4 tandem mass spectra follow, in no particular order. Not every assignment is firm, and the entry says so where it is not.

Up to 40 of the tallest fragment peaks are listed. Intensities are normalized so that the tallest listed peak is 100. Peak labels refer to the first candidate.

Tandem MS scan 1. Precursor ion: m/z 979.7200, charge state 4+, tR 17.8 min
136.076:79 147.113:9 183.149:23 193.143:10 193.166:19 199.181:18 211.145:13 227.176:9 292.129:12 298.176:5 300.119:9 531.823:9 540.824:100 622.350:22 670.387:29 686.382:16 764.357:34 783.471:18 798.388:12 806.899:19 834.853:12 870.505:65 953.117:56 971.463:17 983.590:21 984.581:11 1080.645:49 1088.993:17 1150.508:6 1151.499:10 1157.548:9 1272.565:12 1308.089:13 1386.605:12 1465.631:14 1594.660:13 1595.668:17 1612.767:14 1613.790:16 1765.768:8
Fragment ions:
| m/z | ion |
|---|---|
| 147.11 | y1 +K |
| 764.36 | y6 |
| 1150.51 | y10 |
| 1465.63 | y12 +WE |
| 1594.66 | y13 +E |
| 1088.99 | y19(2+) |
| 1272.57 | y22(2+) +GFY |
| 300.12 | int(PSD) |
| 136.08 | imm(Y) |
| 1595.67 | y13 M+1 |
Suggested sequence: TKNQVSLTC[+57.0215]LVKGFYPSDIAVEWESNGQPENNYK [60%]

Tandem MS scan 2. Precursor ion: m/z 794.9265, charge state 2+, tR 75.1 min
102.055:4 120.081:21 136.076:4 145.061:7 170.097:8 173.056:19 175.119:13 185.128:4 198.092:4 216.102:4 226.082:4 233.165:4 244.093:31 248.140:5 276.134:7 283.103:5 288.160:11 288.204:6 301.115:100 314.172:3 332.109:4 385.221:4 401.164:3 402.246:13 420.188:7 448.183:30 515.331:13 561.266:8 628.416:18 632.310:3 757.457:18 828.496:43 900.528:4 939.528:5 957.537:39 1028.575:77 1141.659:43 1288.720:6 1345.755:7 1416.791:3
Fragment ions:
| m/z | ion |
|---|---|
| 175.12 | y1 +R |
| 288.20 | y2 +L |
| 402.25 | y3 +N |
| 515.33 | y4 +L |
| 628.42 | y5 +L |
| 757.46 | y6 +E |
| 828.50 | y7 +A |
| 957.54 | y8 +E |
| 1028.58 | y9 +A |
| 1141.66 | y10 +L |
| 1288.72 | y11 +F |
| 1345.76 | y12 +G |
| 1416.79 | y13 +A |
| 173.06 | b1 +[+43.0058]-E |
| 244.09 | b2 +A |
| 301.12 | b3 +G |
| 448.18 | b4 +F |
| 561.27 | b5 +L |
| 632.31 | b6 +A |
| 385.22 | y3-NH3 |
| 939.53 | y8-H2O |
| 226.08 | b2-H2O |
| 283.10 | b3-H2O |
| 145.06 | a1 |
| 420.19 | a4 |
| 185.13 | int(LA) |
| 276.13 | int(AGF) |
| 314.17 | int(LAE) |
| 401.16 | int(AEAE) |
| 102.06 | imm(E) |
| 120.08 | imm(F) |
Suggested sequence: [+43.0058]-EAGFLAEAELLNLR [99%]
Share of listed intensity explained: 92% | Cleavages seen: 13 of 13 | From protein: Transketolase (TKT, P29401) | Position in protein: 88-101

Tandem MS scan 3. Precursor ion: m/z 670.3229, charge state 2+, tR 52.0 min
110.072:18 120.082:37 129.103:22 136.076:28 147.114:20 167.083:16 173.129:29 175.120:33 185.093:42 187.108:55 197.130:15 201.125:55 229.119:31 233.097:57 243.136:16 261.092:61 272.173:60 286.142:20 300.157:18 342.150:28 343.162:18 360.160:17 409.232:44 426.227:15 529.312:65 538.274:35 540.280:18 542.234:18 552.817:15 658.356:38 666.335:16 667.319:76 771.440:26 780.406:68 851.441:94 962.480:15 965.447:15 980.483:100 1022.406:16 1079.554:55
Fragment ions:
| m/z | ion |
|---|---|
| 175.12 | y1 +R |
| 272.17 | y2 +P |
| 409.23 | y3 +H |
| 538.27 | y4 +E |
| 667.32 | y5 +Q[+0.9840] |
| 780.41 | y6 +L |
| 851.44 | y7 +A |
| 426.23 | y7(2+) |
| 980.48 | y8 +E |
| 1079.55 | y9 +V |
| 540.28 | y9(2+) |
| 261.09 | b2 +EM |
| 360.16 | b3 +V |
| 962.48 | y8-H2O |
| 342.15 | b3-H2O |
| 542.23 | b5-H2O |
| 233.10 | a2 |
| 201.13 | int(VE-CO) |
| 229.12 | int(VE) |
| 243.14 | int(LQ[+0.9840]) |
| 300.16 | int(VEA) |
| 110.07 | imm(H) |
Suggested sequence: EMVEALQ[+0.9840]EHPR [99%]
Share of listed intensity explained: 65% | Cleavages seen: 9 of 10 | From protein: LLGL scribble cell polarity complex component 2 (LLGL2, Q6P1M3) | Position in protein: 189-199

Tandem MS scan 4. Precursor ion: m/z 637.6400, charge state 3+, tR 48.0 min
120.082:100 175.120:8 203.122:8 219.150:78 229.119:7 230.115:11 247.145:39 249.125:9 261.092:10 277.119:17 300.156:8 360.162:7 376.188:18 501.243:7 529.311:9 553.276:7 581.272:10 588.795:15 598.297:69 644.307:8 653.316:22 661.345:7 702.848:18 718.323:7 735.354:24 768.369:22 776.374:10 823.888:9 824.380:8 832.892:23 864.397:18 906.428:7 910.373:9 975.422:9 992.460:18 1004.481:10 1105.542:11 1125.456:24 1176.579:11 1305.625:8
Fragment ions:
| m/z | ion |
|---|---|
| 230.12 | y2 +PN |
| 501.24 | y4 +RD |
| 598.30 | y5 +P |
| 735.35 | y6 +H |
| 864.40 | y7 +E |
| 992.46 | y8 +Q |
| 1105.54 | y9 +L |
| 553.28 | y9(2+) |
| 588.80 | y10(2+) +A |
| 1305.63 | y11 +E |
| 653.32 | y11(2+) |
| 702.85 | y12(2+) +V |
| 768.37 | y13(2+) +M |
| 832.89 | y14(2+) +E |
| 906.43 | y15(2+) +F |
| 247.15 | b2 +VF |
| 376.19 | b3 +E |
| 581.27 | y5-NH3 |
| 718.32 | y6-NH3 |
| 644.31 | y11-H2O(2+) |
| 823.89 | y14-H2O(2+) |
| 824.38 | y14-NH3(2+) |
| 219.15 | a2 |
| 229.12 | int(VE) |
| 249.13 | int(FE-CO) |
| 261.09 | int(EM) |
| 277.12 | int(FE) |
| 300.16 | int(VEA) |
| 360.16 | int(EMV) |
| 120.08 | imm(F) |
Suggested sequence: VFEMVEALQEHPRDPN [90%]
Share of listed intensity explained: 85% | Cleavages seen: 13 of 15 | From protein: LLGL scribble cell polarity complex component 2 (LLGL2, Q6P1M3) | Position in protein: 187-202

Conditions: The biological material was derived from Homo sapiens. Fragmentation = HCD.